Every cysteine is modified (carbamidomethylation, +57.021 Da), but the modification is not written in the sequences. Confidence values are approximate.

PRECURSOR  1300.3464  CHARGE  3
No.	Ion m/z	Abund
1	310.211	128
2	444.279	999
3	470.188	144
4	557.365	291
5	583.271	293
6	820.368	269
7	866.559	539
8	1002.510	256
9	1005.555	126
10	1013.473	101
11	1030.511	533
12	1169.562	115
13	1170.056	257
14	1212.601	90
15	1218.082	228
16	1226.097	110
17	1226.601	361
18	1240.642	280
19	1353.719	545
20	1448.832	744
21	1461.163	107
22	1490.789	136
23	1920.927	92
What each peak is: {"y4": 444.28, "y13": 1448.83, "b11": 1353.72, "y8": 866.56, "b8": 1030.51, "PENEL internal": 583.27, "y5": 557.37, "b10": 1240.64, "b6": 820.37, "b20++ 13C": 1170.06, "a8": 1002.51, "PENE internal": 470.19, "b12": 1490.79, "PLV internal": 310.21, "b20++": 1169.56, "b21++": 1226.10, "b8-NH3": 1013.47, "b15": 1920.93}
Leading candidate: QRYWGEPIPIIHWEDGTSTALPENELPLVLPVTK (prob. 0.90)
Molecular formula: C181H276N44O52
Theoretical neutral mass: 3898.0305 Da
Explained intensity: 86%
Protein match: Leucine--tRNA ligase (leuS, Q8DS85)

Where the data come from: This sample is of Streptococcus mutans serotype C origin. Conditions of this sample: material: cytoplasmic membrane; medium: Terleckyj defined medium; genotype: srtA deletion. enzyme=trypsin. Spectra were acquired on Q Exactive HF.